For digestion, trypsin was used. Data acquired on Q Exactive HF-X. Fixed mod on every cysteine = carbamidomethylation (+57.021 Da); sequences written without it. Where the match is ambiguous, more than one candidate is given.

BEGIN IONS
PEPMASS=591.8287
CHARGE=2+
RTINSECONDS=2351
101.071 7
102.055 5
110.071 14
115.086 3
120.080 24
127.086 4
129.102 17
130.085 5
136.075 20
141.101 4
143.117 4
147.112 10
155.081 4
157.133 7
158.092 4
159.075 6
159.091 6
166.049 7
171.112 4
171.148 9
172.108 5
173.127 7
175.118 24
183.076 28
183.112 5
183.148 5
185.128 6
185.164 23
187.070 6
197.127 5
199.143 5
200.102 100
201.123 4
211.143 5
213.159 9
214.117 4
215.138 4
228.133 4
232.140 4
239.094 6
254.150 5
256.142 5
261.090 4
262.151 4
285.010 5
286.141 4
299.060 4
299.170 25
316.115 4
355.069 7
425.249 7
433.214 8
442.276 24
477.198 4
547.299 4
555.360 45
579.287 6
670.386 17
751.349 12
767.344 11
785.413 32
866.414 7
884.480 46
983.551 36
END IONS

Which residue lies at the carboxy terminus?
Arginine, i.e. R.

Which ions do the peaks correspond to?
[(101.071, "immonium Q"), (143.117, "int(IG-CO)"), (158.092, "y1-NH3"), (171.112, "int(IG)"), (171.148, "int(VV-CO)"), (172.108, "a2"), (175.118, "y1"), (183.076, "b2-NH3"), (183.148, "int(LP-CO)"), (199.143, "int(VV)"), (200.102, "b2"), (211.143, "int(LP)"), (228.133, "int(QV)"), (232.140, "y2"), (299.170, "b3"), (425.249, "y4-NH3"), (442.276, "y4"), (547.299, "y10-H2O 2+"), (555.360, "y5"), (670.386, "y6"), (785.413, "y7"), (884.480, "y8"), (983.551, "y9")]

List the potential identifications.
AQVVN[Deamidated]DLPIGR
Conf.: 0.99
Other contenders: none

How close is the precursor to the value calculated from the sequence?
The m/z should be 591.8275 in theory, so the error is +2.0 ppm.

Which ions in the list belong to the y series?
y1, y2, y4, y5, y6, y7, y8 and y9.